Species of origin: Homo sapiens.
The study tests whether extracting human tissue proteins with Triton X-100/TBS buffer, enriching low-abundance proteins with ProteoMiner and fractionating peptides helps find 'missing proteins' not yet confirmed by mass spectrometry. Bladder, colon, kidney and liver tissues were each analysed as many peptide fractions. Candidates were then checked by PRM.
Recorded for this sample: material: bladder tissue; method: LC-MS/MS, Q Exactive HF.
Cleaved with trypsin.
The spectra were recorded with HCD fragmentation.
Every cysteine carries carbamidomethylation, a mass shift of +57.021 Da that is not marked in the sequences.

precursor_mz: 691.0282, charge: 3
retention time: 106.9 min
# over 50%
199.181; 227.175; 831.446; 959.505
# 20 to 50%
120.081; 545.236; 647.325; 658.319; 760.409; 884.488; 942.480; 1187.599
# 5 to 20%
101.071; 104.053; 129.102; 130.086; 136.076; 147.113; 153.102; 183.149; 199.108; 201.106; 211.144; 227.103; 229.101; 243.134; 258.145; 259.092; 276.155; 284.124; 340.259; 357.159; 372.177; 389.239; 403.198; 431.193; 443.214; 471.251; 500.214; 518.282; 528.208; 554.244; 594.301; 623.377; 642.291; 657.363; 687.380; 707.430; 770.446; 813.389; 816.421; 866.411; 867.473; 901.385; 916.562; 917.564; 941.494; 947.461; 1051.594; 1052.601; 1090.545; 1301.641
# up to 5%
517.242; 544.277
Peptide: ILLPEGFNPMQALEELEK
Conf.: firm, 99%
Lower-ranked matches: -
Modifications: none
Mass error: -3.8 ppm
Matched intensity: 82%
Organism: Homo sapiens
Measured neutral mass: 2070.063 Da
Fragment matches:
147.113  y1+
276.155  y2+
389.239  y3+
518.282  y4+
647.325  y5+
760.409  y6+
831.446  y7+
959.505  y8+
1090.545  y9+
1187.599  y10+
594.301  y10++
1301.641  y11+
866.411  y15++
227.175  b2+
340.259  b3+
623.377  b6+
770.446  b7+
884.488  b8+
129.102  y1-H2O+
130.086  y1-NH3+
258.145  y2-H2O+
941.494  y8-H2O+
942.480  y8-NH3+
471.251  y8-H2O++
199.181  a2+
183.149  internal LP-CO
199.108  internal PE-CO
201.106  internal PM-CO
211.144  internal LP
227.103  internal PE
229.101  internal PM
243.134  internal LE
259.092  internal EE
284.124  internal PEG
357.159  internal PMQ
372.177  internal LEE
431.193  internal PEGF
443.214  internal ALEE
545.236  internal PEGFN
642.291  internal PEGFNP
101.071  immonium Q
104.053  immonium M
120.081  immonium F
Probable co-eluting peptide: QQWDAAIYFMEEALQAR [z=3] - y6+ 687.380, b7+ 813.389, y7+ 816.421, y8+ 947.461